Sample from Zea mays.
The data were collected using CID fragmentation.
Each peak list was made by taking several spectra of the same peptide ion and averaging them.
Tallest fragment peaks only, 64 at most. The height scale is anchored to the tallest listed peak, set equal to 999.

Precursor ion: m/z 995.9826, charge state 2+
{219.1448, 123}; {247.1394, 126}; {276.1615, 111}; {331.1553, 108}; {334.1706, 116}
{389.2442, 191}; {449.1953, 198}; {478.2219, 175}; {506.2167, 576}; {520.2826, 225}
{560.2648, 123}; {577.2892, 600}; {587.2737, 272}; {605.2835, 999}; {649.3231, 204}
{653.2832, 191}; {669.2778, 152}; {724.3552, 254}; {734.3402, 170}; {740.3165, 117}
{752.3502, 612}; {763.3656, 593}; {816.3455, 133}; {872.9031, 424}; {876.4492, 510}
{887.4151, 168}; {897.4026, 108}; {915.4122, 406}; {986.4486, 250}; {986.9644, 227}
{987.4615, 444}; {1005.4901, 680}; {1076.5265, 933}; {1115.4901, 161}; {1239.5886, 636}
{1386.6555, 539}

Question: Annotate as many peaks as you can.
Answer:
ion	m/z
y2 +TR	276.1615
y3 +L	389.2442
y4 +M	520.2826
y5 +E	649.3231
y6 +N	763.3656
y7 +L	876.4492
y8 +E	1005.4901
y9 +A	1076.5265
y10 +Y	1239.5886
y11 +F	1386.6555
y15²⁺	872.9031
b2 +FV	247.1394
b3 +S	334.1706
b4 +D	449.1953
b5 +G	506.2167
b6 +V	605.2835
b7 +F	752.3502
b8 +Y	915.4122
b9 +A	986.4486
b10 +E	1115.4901
b6-H2O	587.2737
b7-H2O	734.3402
b8-H2O	897.4026
a2	219.1448
a5	478.2219
a6	577.2892
a7	724.3552
a8	887.4151
prec-H2O²⁺	986.9644
prec-NH3²⁺	987.4615

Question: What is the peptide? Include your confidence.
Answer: FVSDGVFYAELNEMLTR
Est. probability: 99%
Other candidates: none

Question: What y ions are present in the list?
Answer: y2, y3, y4, y5, y6, y7, y8, y9, y10, y11 and y15.

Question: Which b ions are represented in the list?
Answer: b2, b3, b4, b5, b6, b7, b8, b9 and b10.